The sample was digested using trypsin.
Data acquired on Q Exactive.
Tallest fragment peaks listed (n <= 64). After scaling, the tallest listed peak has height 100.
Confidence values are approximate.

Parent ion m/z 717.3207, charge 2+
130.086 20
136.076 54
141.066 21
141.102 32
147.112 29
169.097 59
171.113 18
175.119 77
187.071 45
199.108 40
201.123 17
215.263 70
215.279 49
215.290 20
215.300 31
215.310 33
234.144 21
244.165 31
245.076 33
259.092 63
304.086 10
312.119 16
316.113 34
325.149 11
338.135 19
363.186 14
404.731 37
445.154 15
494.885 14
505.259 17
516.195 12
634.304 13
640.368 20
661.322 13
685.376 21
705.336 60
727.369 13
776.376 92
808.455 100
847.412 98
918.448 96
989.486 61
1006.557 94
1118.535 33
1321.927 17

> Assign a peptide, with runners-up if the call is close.
ADEEAAAAAEAAESK
Estimated confidence: 99%

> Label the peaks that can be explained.
130.086 y1-NH3
147.112 y1
187.071 b2
234.144 y2
316.113 b3
363.186 y3
445.154 b4
505.259 y5
516.195 b5
634.304 y6
705.336 y7
776.376 y8
847.412 y9
918.448 y10
989.486 y11
1118.535 y12

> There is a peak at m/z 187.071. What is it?
It is b2 at m/z 187.071: the first 2 residues (AD), charge 1+.

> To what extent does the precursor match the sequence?
That is an error of -3.4 ppm, since the calculated m/z is 717.3232.

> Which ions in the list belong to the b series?
b2, b3, b4 and b5.

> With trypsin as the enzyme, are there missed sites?
Missed cleavages: none.